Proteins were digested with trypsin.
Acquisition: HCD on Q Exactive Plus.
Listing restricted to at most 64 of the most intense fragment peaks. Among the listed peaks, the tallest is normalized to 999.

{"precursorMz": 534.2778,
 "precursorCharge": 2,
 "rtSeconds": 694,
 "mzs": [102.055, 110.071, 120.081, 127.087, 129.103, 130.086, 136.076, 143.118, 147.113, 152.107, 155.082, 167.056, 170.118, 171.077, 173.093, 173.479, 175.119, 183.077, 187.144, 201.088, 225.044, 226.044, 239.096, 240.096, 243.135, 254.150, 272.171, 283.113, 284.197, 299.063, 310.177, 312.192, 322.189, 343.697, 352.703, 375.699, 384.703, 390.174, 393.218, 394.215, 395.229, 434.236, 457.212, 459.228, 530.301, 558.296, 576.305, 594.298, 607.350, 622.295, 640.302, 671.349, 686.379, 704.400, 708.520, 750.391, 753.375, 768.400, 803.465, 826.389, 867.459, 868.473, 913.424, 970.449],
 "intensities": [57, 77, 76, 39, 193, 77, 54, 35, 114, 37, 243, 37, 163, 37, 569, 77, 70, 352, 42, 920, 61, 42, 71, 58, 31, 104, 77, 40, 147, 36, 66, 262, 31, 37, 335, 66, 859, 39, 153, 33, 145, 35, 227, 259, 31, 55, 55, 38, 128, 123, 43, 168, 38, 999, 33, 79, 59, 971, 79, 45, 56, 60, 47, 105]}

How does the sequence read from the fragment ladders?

For the precursor at m/z 534.2778 in charge state 2+, the neutral mass is 1066.541 Da.

y series, C-terminal end first, starting from the mass of water plus a proton (19.018):
y1 147.113: +128.095 = K
y2 310.177: +163.064 = Y
y3 457.212: +147.035 = M(+15.99)
y 671.349: +214.137 = a gap, perhaps L/I + T
y 768.400: +97.051 = P
y 867.459: +99.059 = V
Spacing between the final y ion and MH+: 200.09 = a gap, perhaps A + E

So far the sequence reads [200.09 Da]VP[214.137 Da]M[+15.9949]YK, with masses in place of the unread parts.

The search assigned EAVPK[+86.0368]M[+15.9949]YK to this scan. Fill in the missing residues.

200.09: EA, 200.080 by calculation
214.137: K[+86.0368], 214.132 by calculation
Whole peptide: calculated 1066.537 Da, measured 1066.541.

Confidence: probable
Marked peaks: {"y5-CH4SO": 704.400, "y5": 768.400, "b2": 201.088, "y5²⁺": 384.703, "a2": 173.093, "b2-H2O": 183.077, "y5-CH4SO²⁺": 352.703, "int(PK[+86.0368])": 312.192, "int(PK[+86.0368]M[+15.9949])": 459.228, "y3": 457.212, "y1-H2O": 129.103, "y4": 671.349, "int(PK[+86.0368]-CO)": 284.197, "y4-CH4SO": 607.350, "int(PK[+86.0368]M[+15.9949]Y)": 622.295, "y1": 147.113, "y6-CH4SO": 803.465, "y1-NH3": 130.086, "y2": 310.177, "a1": 102.055, "y6": 867.459, "int(VPK[+86.0368]M[+15.9949])": 558.296, "imm. Y": 136.076, "y6²⁺": 434.236}